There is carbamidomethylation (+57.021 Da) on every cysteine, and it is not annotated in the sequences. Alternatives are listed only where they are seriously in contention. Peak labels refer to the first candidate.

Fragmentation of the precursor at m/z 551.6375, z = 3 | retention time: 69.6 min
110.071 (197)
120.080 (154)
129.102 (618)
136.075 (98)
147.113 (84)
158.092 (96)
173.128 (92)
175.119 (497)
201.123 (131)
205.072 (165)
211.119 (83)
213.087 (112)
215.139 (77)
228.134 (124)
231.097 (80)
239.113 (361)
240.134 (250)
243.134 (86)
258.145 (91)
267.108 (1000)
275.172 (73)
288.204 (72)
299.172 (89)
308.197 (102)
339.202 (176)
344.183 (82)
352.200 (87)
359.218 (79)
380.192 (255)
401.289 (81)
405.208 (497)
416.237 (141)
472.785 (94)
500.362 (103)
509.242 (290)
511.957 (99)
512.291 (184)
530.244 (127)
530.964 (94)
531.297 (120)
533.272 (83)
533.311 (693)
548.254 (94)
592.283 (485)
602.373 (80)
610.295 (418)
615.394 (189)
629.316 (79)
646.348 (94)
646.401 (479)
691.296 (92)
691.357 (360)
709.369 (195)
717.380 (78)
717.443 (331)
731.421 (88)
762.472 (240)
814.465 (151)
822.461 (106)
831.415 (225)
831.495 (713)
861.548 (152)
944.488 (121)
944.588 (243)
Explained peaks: y1 +R 175.119, y3 +TE 405.208, y4 +K 533.311, y5 +L 646.401, y6 +A 717.443, y6(2+) 359.218, y7 +N 831.495, y7(2+) 416.237, y8(2+) +I 472.785, b4 509.242, b5 +T 610.295, b6 +V 709.369, b7 +I 822.461, y1-17 158.092, y7-17 814.465, b5-18 592.283, b6-18 691.357, int(INA) 299.172, imm H 110.071
Candidate sequences:
* [+42.0106]-THIDTVINALKTER	99%
Chemical formula: C71H121N21O24
Calculated mass: 1651.8893 Da
Precursor mass error: +0.8 ppm
Organism: Homo sapiens
Observed mass: 1651.891 Da
Order not shown by the fragments: T1-D4, T12-E13

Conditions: Species sampled: Homo sapiens. Experimental condition: clinical group: histologically normal; time: adult; material: frontal cortex; extract: basic reversed-phase peptide fractionation; method: basic reversed-phase fractionation, LTQ Orbitrap Elite; fraction: 14. Digestion enzyme: trypsin. Ion dissociation was performed by HCD.